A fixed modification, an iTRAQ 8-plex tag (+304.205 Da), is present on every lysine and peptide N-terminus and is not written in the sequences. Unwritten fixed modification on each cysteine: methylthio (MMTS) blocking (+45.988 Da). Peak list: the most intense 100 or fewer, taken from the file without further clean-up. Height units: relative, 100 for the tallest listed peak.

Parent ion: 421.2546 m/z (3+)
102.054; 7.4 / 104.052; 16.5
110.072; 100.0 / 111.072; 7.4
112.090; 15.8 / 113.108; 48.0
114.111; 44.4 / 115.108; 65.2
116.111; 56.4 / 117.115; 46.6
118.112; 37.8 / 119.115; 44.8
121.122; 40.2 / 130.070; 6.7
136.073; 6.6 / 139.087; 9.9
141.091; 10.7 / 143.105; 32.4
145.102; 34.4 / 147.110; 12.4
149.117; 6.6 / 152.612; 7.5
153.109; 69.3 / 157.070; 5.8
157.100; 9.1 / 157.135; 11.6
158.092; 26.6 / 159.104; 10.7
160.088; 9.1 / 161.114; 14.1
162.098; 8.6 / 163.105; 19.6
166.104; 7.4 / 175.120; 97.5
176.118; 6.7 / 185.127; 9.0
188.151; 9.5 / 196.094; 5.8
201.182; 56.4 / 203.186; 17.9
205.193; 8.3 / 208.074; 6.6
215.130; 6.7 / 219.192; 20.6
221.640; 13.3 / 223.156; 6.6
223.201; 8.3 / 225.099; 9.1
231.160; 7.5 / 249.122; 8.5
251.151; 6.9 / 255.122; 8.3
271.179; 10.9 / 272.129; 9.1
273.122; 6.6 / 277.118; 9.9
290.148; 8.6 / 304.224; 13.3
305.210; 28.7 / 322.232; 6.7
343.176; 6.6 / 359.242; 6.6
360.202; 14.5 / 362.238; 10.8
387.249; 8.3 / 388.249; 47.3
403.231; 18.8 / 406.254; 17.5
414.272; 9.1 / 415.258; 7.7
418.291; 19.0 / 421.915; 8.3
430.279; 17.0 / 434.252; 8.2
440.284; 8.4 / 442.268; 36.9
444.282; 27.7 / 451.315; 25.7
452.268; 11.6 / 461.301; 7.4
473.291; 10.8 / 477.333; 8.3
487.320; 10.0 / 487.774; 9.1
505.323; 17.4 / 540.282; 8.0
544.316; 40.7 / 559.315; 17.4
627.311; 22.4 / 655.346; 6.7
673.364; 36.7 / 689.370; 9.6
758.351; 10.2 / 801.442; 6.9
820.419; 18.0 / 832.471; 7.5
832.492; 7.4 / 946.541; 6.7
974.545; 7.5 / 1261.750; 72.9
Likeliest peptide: RLEEAALR [0.99]
Modified residues: only the fixed ones
Molecular formula: C47[13C]7H96N17[15N]O16
Explained intensity: 40%
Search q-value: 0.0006
Organism: Homo sapiens
Order not fixed by the main ion series: L2-E3
Annotation:
102.054: E immonium
113.108: tag reporter
114.111: tag reporter
115.108: tag reporter
116.111: tag reporter
117.115: tag reporter
118.112: tag reporter
119.115: tag reporter
121.122: tag reporter
158.092: y1-NH3
175.120: y1
231.160: b1++
271.179: y2-NH3
305.210: whole tag
359.242: y3
415.258: prec-H2O+++
430.279: y4
452.268: b5++
487.774: b6++
544.316: b7++
559.315: y5
801.442: y7
832.492: b4
974.545: b6
1261.750: prec

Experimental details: Material from Homo sapiens was analysed. Conditions of this sample: strain: Calu-3; material: cells. Cleaved with trypsin. Instrument of acquisition: TripleTOF 5600.